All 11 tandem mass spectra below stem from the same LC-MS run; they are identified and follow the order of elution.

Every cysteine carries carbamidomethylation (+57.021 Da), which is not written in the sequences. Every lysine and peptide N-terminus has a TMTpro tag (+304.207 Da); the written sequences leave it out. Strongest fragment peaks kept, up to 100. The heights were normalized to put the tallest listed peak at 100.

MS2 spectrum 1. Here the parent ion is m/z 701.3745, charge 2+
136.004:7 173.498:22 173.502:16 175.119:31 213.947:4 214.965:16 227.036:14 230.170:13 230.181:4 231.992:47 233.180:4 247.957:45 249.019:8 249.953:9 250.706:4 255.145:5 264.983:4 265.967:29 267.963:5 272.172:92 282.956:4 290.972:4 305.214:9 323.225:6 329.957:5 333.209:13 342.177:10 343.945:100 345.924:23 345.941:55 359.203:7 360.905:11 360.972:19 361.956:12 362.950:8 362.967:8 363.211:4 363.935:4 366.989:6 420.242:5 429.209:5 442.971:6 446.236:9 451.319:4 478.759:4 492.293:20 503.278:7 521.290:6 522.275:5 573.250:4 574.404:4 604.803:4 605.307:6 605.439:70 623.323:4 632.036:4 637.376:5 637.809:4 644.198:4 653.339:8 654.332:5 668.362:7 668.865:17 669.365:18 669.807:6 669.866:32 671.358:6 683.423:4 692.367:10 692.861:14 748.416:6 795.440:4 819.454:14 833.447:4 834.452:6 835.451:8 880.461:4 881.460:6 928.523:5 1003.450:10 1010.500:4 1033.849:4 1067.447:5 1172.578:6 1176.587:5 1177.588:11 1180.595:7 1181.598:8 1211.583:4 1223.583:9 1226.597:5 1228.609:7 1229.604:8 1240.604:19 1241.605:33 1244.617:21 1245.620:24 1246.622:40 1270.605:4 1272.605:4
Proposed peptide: SEVQAHSPSR
P(correct): 85%
Explained intensity: 12%
Peak annotations: y_1+ (175.12), y_3+ (359.20), y_4+ (446.24), y_6+ (654.33), y_8+ (881.46), y_9+ (1010.50), b_2+ (521.29), b_4+ (748.42), b_5+ (819.45), b_6++ (478.76), b_7++ (522.28), y_3-NH3+ (342.18), y_4-NH3+ (429.21), b_2-H2O+ (503.28), b_9-H2O++ (605.31), prec-H2O++ (692.37), prec-NH3++ (692.86), intact tag (305.21)

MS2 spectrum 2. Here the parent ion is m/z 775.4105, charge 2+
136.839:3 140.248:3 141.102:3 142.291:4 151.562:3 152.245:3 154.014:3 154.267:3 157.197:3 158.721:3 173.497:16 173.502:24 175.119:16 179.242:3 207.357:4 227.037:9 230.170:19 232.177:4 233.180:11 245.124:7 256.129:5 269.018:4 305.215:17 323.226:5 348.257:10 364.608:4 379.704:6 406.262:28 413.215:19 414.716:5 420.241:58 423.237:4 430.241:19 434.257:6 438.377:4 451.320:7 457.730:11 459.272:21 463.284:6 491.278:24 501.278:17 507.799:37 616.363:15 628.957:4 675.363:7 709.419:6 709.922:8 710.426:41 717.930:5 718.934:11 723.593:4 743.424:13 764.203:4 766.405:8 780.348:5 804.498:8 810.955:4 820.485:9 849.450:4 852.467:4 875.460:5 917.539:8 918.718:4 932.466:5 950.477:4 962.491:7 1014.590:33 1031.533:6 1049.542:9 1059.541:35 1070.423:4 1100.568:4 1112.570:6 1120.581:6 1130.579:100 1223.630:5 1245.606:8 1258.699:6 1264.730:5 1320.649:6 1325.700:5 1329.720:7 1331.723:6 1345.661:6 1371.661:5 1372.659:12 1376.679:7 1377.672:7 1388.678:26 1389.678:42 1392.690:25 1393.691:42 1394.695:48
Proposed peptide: DAPSTSSVAPASR
P(correct): 99%
Explained intensity: 34%
Peak annotations: y_1+ (175.12), y_4+ (430.24), y_5+ (501.28), y_9+ (875.46), y_10+ (962.49), y_11+ (1059.54), y_12+ (1130.58), b_1+ (420.24), b_2+ (491.28), b_4+ (675.36), b_7+ (950.48), b_8+ (1049.54), b_9+ (1120.58), y_2-NH3+ (245.12), y_4-NH3+ (413.22), y_12-H2O+ (1112.57), b_7-H2O+ (932.47), b_8-H2O+ (1031.53), a_2+ (463.28), prec-H2O++ (766.41), int(APS) (256.13), intact tag (305.22)

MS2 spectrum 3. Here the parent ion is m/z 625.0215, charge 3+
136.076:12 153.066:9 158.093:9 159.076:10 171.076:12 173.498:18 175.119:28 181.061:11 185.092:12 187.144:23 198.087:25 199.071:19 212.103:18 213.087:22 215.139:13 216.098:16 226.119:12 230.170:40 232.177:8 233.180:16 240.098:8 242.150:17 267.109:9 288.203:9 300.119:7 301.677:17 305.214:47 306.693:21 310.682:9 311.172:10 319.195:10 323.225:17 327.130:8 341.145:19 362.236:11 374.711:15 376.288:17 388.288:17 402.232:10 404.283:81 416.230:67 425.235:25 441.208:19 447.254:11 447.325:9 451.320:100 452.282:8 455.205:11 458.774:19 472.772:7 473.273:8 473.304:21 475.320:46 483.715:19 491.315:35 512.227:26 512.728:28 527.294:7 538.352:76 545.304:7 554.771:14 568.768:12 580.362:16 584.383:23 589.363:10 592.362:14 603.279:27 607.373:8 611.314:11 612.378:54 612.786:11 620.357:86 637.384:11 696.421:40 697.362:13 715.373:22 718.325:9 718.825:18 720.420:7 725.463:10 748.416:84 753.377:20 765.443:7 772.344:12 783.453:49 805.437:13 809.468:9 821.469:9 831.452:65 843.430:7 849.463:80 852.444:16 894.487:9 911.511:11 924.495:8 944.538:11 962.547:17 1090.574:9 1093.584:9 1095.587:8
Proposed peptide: VSEQTLQSASSK
P(correct): 99%
Explained intensity: 42%
Peak annotations: y_1+ (451.32), y_2+ (538.35), y_4+ (696.42), y_5+ (783.45), y_6+ (911.51), b_1+ (404.28), b_2+ (491.32), b_3+ (620.36), b_4+ (748.42), b_5+ (849.46), b_6+ (962.55), y_3-H2O+ (607.37), y_5-H2O+ (765.44), y_6-NH3+ (894.49), y_6-H2O++ (447.25), b_2-H2O+ (473.30), b_5-H2O+ (831.45), b_6-H2O+ (944.54), a_1+ (376.29), a_3+ (592.36), a_4+ (720.42), a_5+ (821.47), intact tag (305.21)

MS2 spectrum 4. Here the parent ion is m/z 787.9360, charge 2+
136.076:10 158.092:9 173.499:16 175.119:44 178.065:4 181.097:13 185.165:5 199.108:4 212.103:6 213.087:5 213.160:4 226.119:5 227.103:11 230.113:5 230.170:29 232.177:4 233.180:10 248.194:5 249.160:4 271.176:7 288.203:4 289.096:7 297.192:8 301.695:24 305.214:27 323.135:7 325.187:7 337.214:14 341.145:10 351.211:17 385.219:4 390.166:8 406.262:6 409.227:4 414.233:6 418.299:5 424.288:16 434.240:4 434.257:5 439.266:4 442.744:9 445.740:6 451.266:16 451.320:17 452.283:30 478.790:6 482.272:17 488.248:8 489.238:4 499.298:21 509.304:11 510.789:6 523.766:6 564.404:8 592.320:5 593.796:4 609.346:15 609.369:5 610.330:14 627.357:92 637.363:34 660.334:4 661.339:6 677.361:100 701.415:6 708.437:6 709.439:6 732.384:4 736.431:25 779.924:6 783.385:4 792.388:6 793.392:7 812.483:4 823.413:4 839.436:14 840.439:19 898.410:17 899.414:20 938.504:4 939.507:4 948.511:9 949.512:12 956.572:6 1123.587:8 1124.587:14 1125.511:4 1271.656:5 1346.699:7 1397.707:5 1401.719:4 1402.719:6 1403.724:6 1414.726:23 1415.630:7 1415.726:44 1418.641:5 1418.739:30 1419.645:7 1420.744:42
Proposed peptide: FGQVPDQPGGLR
P(correct): 99%
Explained intensity: 35%
Peak annotations: y_1+ (175.12), y_2+ (288.20), y_5+ (499.30), y_6+ (627.36), y_8+ (839.44), y_9+ (938.50), y_11+ (1123.59), b_1+ (452.28), b_2+ (509.30), b_3+ (637.36), b_4+ (736.43), b_6+ (948.51), y_1-NH3+ (158.09), y_2-NH3+ (271.18), y_4-NH3+ (385.22), y_5-NH3+ (482.27), y_6-NH3+ (610.33), a_1+ (424.29), a_3+ (609.37), a_4+ (708.44), int(PGG) (212.10), int(QVP) (325.19), int(PDQ) (341.15), intact tag (305.21), y_9+ isotope (939.51)
Probably co-isolated: FSEDDPEYLR, 2+, precursor 787.89. Ions: y_3+ (451.27), y_5+ (677.36), b_4+ (783.39), y_6+ (792.39), b_5+ (898.41)

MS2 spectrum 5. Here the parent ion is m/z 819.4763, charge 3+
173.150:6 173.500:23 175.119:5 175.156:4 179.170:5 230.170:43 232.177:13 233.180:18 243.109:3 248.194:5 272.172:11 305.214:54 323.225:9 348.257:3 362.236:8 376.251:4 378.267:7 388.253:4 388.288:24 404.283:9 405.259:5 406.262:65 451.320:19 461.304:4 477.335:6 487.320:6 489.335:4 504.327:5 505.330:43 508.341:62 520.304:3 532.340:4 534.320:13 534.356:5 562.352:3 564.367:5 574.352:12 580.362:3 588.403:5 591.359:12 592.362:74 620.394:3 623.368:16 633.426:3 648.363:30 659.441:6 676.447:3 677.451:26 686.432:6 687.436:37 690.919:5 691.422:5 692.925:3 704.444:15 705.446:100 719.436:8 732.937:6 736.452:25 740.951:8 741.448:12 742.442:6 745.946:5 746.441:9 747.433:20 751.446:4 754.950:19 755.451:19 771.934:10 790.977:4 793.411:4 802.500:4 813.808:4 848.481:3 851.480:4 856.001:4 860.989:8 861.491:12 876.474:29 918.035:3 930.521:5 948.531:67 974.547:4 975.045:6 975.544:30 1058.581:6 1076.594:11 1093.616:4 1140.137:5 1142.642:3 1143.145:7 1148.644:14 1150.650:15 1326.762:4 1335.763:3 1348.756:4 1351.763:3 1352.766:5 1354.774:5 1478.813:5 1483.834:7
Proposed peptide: TQNVEVTKPDIDGK
P(correct): 99%
Explained intensity: 45%
Peak annotations: y_1+ (451.32), y_2+ (508.34), y_3+ (623.37), y_4+ (736.45), y_5+ (851.48), y_6+ (948.53), y_7++ (690.92), y_8++ (741.45), y_9++ (790.98), b_1+ (406.26), b_2+ (534.32), b_3+ (648.36), b_4+ (747.43), b_5+ (876.47), b_6+ (975.54), b_7+ (1076.59), b_8++ (754.95), b_10++ (860.99), b_12++ (975.05), y_6-H2O+ (930.52), y_8-NH3++ (732.94), b_7-H2O+ (1058.58), b_8-H2O++ (745.95), b_8-NH3++ (746.44), a_1+ (378.27), a_4+ (719.44), a_5+ (848.48), prec-NH3+++ (813.81), int(VTK) (633.43), intact tag (305.21), y_7++ isotope (691.42), b_8++ isotope (755.45), b_10++ isotope (861.49)

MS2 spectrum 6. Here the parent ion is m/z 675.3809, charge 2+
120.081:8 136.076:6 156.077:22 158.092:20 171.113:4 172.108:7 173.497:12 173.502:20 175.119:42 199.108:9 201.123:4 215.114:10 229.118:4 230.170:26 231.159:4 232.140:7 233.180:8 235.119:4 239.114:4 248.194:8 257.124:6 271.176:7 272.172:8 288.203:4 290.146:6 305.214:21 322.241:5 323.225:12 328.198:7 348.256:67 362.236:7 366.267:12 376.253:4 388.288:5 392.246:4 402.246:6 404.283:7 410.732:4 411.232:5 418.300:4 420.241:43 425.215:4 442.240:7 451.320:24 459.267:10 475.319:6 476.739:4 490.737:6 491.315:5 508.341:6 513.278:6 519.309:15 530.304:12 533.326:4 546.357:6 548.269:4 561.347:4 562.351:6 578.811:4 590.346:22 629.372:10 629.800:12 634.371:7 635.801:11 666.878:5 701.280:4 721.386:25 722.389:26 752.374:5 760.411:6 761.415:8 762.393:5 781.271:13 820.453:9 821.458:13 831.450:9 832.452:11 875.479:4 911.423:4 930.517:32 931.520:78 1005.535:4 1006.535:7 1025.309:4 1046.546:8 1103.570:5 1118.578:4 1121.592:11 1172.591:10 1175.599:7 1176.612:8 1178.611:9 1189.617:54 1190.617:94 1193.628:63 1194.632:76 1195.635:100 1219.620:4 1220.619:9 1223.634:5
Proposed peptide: DVAMVAGGLGR
P(correct): 99%
Explained intensity: 24%
Peak annotations: y_1+ (175.12), y_2+ (232.14), y_4+ (402.25), y_5+ (459.27), y_6+ (530.30), y_7+ (629.37), y_8+ (760.41), y_9+ (831.45), y_10+ (930.52), b_1+ (420.24), b_2+ (519.31), b_3+ (590.35), b_4+ (721.39), b_5+ (820.45), b_8+ (1005.54), y_1-NH3+ (158.09), y_2-NH3+ (215.11), y_3-NH3+ (328.20), y_5-NH3+ (442.24), y_6-NH3+ (513.28), a_1+ (392.25), a_2+ (491.32), a_3+ (562.35), intact tag (305.21)

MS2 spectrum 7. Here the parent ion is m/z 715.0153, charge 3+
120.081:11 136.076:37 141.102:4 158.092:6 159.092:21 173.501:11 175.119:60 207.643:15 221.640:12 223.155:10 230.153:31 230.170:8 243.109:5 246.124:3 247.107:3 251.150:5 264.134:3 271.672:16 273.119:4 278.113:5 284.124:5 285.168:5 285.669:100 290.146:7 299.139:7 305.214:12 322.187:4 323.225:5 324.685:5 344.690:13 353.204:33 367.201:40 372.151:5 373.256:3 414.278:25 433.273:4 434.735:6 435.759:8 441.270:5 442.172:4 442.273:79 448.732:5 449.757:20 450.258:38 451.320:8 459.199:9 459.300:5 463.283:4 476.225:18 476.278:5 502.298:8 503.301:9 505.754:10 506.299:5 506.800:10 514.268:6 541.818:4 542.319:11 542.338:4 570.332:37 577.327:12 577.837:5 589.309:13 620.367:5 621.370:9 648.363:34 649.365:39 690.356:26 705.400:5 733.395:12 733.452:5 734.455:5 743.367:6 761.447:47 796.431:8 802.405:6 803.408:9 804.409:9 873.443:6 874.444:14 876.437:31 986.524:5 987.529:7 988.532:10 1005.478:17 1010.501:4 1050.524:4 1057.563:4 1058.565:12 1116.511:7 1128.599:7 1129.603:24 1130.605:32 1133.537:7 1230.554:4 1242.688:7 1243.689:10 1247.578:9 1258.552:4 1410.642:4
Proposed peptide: HQYYNQEWTLWDR
P(correct): 99%
Explained intensity: 48%
Peak annotations: y_1+ (175.12), y_2+ (290.15), y_3+ (476.23), y_4+ (589.31), y_5+ (690.36), y_6+ (876.44), y_7+ (1005.48), y_8+ (1133.54), y_9+ (1247.58), y_10+ (1410.64), b_1+ (442.27), b_1++ (221.64), b_2+ (570.33), b_2++ (285.67), b_3+ (733.40), b_3++ (367.20), b_4++ (448.73), b_5+ (1010.50), b_5++ (505.75), y_1-NH3+ (158.09), y_2-NH3+ (273.12), y_3-NH3+ (459.20), y_8-NH3+ (1116.51), y_9-NH3+ (1230.55), a_1+ (414.28), a_2+ (542.34), a_3+ (705.40), int(NQ) (243.11), int(YN) (278.11), int(NQE) (372.15), imm(Y) (136.08), imm(W) (159.09), intact tag (305.21)
Probably co-isolated: GNTALHIAALAGQDEVVR, 3+, precursor 713.73. Ions: y_3+ (373.26), b_2+ (476.28), y_4+ (502.30), b_3+ (577.33), b_4+ (648.36), b_5+ (761.45), y_7+ (802.41), y_8+ (873.44), y_9+ (986.52), y_10+ (1057.56), y_11+ (1128.60)

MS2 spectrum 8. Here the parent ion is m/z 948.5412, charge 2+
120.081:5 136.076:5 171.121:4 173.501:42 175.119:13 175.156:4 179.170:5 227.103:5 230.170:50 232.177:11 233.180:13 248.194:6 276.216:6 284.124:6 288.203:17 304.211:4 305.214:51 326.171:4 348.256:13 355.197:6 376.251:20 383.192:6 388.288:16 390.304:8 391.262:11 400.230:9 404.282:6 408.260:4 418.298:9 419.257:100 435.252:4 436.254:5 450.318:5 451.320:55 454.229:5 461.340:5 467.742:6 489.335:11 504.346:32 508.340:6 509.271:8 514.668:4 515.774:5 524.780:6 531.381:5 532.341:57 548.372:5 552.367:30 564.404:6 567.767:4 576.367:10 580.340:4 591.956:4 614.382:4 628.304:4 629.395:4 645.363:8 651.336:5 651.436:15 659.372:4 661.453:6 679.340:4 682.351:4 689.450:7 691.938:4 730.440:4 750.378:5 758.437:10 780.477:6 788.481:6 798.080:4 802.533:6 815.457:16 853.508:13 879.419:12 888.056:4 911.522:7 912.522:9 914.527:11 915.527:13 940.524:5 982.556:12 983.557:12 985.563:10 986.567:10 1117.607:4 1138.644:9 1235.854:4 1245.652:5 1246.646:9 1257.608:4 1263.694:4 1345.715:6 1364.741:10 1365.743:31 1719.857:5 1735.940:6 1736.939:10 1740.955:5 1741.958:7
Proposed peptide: NLPEGVAMEVTK
P(correct): 99%
Explained intensity: 45%
Peak annotations: y_1+ (451.32), y_2+ (552.37), y_3+ (651.44), y_4+ (780.48), y_5+ (911.52), y_6+ (982.56), y_8+ (1138.64), y_10+ (1364.74), b_1+ (419.26), b_2+ (532.34), b_3+ (629.40), b_4+ (758.44), b_5+ (815.46), b_6+ (914.53), b_7+ (985.56), b_9+ (1245.65), a_1+ (391.26), a_2+ (504.35), a_4+ (730.44), int(PEG) (284.12), int(PEGV) (383.19), int(PEGVA) (454.23), intact tag (305.21), y_6+ isotope (983.56), b_7+ isotope (986.57)

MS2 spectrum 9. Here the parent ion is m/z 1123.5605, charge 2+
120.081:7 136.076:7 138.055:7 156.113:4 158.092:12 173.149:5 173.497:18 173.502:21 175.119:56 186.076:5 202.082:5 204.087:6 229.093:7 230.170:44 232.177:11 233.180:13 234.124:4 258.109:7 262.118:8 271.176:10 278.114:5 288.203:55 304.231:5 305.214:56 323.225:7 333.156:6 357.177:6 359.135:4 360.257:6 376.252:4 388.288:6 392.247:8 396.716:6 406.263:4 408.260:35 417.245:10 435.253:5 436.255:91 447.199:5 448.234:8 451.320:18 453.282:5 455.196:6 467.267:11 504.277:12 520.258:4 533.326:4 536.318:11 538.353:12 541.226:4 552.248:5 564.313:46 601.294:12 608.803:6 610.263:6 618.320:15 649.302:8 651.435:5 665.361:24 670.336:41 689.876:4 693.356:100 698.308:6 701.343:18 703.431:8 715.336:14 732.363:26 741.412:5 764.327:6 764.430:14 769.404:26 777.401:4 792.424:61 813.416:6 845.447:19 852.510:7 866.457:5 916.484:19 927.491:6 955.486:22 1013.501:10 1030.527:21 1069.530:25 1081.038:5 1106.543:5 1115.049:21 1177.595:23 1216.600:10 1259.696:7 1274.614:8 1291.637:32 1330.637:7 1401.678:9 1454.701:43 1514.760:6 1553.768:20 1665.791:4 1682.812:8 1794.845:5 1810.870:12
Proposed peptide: MQEVYNFNAINNSEIR
P(correct): 99%
Explained intensity: 70%
Peak annotations: y_1+ (175.12), y_2+ (288.20), y_3+ (417.25), y_4+ (504.28), y_5+ (618.32), y_6+ (732.36), y_7+ (845.45), y_8+ (916.48), y_9+ (1030.53), y_10+ (1177.60), y_11+ (1291.64), y_12+ (1454.70), y_13+ (1553.77), y_14+ (1682.81), y_15+ (1810.87), b_1+ (436.26), b_2+ (564.31), b_3+ (693.36), b_4+ (792.42), b_5+ (955.49), b_6+ (1069.53), b_7+ (1216.60), b_8+ (1330.64), b_9+ (1401.68), b_10+ (1514.76), y_1-NH3+ (158.09), y_2-NH3+ (271.18), y_5-NH3+ (601.29), y_6-NH3+ (715.34), y_9-NH3+ (1013.50), y_11-NH3+ (1274.61), y_14-NH3+ (1665.79), a_1+ (408.26), a_2+ (536.32), a_3+ (665.36), a_4+ (764.43), a_5+ (927.49), prec-NH3++ (1115.05), int(NS) (202.08), int(NN) (229.09), int(NF-CO) (234.12), int(QE) (258.11), int(NF) (262.12), int(YN) (278.11), int(FNA) (333.16), int(QEV) (357.18), int(NFNA) (447.20), imm(F) (120.08), imm(Y) (136.08), intact tag (305.21)

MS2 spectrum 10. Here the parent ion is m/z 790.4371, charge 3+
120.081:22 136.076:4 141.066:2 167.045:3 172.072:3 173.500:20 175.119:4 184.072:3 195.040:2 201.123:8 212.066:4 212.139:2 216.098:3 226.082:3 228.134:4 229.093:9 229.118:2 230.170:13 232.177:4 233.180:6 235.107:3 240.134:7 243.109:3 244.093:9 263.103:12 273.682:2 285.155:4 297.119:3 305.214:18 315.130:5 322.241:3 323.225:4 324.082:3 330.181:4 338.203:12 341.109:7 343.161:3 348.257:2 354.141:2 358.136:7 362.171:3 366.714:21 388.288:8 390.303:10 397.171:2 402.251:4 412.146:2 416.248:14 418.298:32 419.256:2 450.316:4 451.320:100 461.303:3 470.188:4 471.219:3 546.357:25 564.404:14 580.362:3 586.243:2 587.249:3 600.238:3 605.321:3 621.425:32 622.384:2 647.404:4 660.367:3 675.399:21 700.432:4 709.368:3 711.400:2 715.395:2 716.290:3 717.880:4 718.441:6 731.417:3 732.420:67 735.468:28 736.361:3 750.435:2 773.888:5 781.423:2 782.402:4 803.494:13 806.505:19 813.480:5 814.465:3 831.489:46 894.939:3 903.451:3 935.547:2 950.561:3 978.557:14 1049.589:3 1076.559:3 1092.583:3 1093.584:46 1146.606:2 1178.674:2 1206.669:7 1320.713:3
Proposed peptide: IQEGVFDINNEANGIK
P(correct): 99%
Explained intensity: 73%
Peak annotations: y_1+ (451.32), y_2+ (564.40), y_3+ (621.43), y_4+ (735.47), y_5+ (806.51), y_6+ (935.55), y_7+ (1049.59), b_1+ (418.30), b_2+ (546.36), b_3+ (675.40), b_4+ (732.42), b_5+ (831.49), b_6+ (978.56), b_7+ (1093.58), b_8+ (1206.67), b_9+ (1320.71), y_4-NH3+ (718.44), y_8-NH3+ (1146.61), b_4-NH3+ (715.40), b_5-H2O+ (813.48), b_5-NH3+ (814.47), b_7-NH3+ (1076.56), a_1+ (390.30), a_3+ (647.40), a_5+ (803.49), a_6+ (950.56), a_8+ (1178.67), int(NG) (172.07), int(DI-CO) (201.12), int(NE-CO) (216.10), int(NE-H2O) (226.08), int(IN) (228.13), int(NN) (229.09), int(DI) (229.12), int(FD-CO) (235.11), int(ANG) (243.11), int(NE) (244.09), int(FD) (263.10), int(NGI) (285.16), int(QEG-H2O) (297.12), int(QEG) (315.13), int(DIN) (343.16), int(NNE) (358.14), int(VFD) (362.17), int(INNE) (471.22), imm(F) (120.08), intact tag (305.21)

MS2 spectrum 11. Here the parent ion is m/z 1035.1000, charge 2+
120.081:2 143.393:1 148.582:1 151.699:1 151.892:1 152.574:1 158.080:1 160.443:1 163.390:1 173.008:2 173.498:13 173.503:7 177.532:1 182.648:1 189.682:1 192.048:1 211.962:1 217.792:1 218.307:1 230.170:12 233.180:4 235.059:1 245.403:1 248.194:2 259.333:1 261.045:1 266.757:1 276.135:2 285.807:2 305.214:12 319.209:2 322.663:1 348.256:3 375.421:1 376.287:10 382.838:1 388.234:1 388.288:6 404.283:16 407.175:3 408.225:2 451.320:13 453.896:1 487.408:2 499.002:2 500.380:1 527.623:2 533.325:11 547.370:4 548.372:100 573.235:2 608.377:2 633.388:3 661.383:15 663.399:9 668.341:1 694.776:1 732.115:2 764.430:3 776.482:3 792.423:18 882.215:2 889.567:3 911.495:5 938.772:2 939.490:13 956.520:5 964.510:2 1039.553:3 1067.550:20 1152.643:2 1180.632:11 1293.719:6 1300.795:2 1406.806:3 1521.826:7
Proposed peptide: VEQMFQILLDPK
P(correct): 99%
Explained intensity: 72%
Peak annotations: y_1+ (451.32), y_2+ (548.37), y_3+ (663.40), y_4+ (776.48), y_5+ (889.57), b_1+ (404.28), b_2+ (533.33), b_3+ (661.38), b_4+ (792.42), b_5+ (939.49), b_6+ (1067.55), b_7+ (1180.63), b_8+ (1293.72), b_9+ (1406.81), b_10+ (1521.83), a_1+ (376.29), a_3+ (633.39), a_4+ (764.43), a_5+ (911.50), a_6+ (1039.55), a_7+ (1152.64), int(FQ) (276.14), int(QMF) (407.18), imm(F) (120.08), intact tag (305.21)

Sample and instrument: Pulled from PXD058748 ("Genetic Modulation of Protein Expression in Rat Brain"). Taxonomy: Rattus norvegicus. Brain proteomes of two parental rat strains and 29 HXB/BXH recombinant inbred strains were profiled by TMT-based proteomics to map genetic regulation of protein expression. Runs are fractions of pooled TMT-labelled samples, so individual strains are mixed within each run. Conditions of this sample: material: whole brain. The peptides come from proteins digested with trypsin. Instrument: Orbitrap Fusion, HCD.